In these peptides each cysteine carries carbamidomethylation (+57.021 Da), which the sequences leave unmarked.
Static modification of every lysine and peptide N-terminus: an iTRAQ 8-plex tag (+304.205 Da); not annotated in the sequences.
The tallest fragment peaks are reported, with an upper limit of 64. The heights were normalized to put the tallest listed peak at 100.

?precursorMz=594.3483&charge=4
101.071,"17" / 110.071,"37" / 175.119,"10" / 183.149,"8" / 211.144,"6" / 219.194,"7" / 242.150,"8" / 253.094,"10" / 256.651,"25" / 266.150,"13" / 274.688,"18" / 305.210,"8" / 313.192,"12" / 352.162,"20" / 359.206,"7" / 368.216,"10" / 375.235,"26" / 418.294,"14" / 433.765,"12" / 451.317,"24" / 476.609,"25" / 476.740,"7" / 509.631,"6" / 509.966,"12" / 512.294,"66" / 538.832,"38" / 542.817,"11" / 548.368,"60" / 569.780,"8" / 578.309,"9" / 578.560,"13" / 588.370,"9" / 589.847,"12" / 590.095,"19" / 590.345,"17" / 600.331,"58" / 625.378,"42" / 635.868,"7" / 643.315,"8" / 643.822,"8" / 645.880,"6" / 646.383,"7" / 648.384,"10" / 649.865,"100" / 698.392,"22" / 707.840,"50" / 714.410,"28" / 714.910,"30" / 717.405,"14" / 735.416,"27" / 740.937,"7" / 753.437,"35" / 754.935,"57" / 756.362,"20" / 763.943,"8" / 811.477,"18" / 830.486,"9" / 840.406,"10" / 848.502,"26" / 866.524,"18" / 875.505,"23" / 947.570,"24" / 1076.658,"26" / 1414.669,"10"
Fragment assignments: 175.12 = y1, 375.24 = y3, 512.29 = y4, 256.65 = y4^2, 625.38 = y5, 313.19 = y5^2, 753.44 = y6, 866.52 = y7, 433.77 = y7^2, 1076.66 = y9, 538.83 = y9^2, 588.37 = y10^2, 645.88 = y11^2, 714.41 = y12^2, 476.61 = y12^3, 763.94 = y13^2, 509.63 = y13^3, 418.29 = b1, 648.38 = b3, 735.42 = b4, 848.50 = b5, 947.57 = b6, 542.82 = b7^2, 600.33 = b8^2, 649.87 = b9^2, 698.39 = b10^2, 754.94 = b11^2, 811.48 = b12^2, 875.51 = b13^2, 368.22 = y6-H2O^2, 717.41 = b4-H2O, 830.49 = b5-H2O, 589.85 = prec-H2O^4, 590.10 = prec-NH3^4, 183.15 = internal-PI-CO, 211.14 = internal-PI, 242.15 = internal-LQ, 253.09 = internal-HD, 352.16 = internal-VHD, 101.07 = immonium Q, 110.07 = immonium H, 305.21 = whole tag, 590.35 = prec-NH3^4+i, 646.38 = y11^2+i, 714.91 = y12^2+i
Sequence: LTESIVHDVPILQIHSIR (prob. 0.99)
Modifications: only the fixed ones | Formula: C100[13C]7H180N29[15N]O30 | Backbone bonds with an ion: 15 of 17 | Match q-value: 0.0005 | Source protein: Uncharacterized protein (PTTT1_LOCUS10466, A0A8J9S4M6) | Taxon: Phaeodactylum tricornutum | Precursor neutral mass: 2373.364 Da

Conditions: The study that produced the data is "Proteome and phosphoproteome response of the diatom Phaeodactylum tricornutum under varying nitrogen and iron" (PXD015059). The sample comes from Phaeodactylum tricornutum. Sample conditions: material: cells. Protein cleavage by trypsin. Tandem mass spectra were obtained on LTQ Orbitrap Velos.